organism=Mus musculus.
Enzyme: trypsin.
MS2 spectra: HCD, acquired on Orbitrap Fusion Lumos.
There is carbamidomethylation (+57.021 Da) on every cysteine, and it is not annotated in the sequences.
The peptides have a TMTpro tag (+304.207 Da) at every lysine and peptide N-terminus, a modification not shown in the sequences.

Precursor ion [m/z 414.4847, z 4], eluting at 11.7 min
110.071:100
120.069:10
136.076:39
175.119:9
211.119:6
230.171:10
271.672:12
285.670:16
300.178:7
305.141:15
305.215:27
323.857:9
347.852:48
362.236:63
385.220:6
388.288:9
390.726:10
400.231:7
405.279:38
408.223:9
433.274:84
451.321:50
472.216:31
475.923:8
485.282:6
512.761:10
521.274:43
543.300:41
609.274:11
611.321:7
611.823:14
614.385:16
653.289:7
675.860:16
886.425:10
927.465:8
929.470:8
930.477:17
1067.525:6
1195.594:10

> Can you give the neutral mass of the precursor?
With 1.00728 as the proton mass, (m/z − 1.00728) × 4 = 1653.910 Da.

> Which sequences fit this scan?
GAHAREDYK
How sure: firm
Lower-ranked matches: none close

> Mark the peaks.
110.071 imm H, 136.076 imm Y, 285.670 b3²⁺, 305.215 intact tag, 347.852 b7³⁺, 362.236 b1, 390.726 b5-NH3²⁺, 405.279 a2, 408.223 y7³⁺, 433.274 b2, 451.321 y1, 472.216 int. ARED, 512.761 b7-NH3²⁺, 521.274 b7²⁺, 543.300 y6²⁺, 614.385 y2

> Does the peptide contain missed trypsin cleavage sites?
No cut occurred after R5, so the count is 1.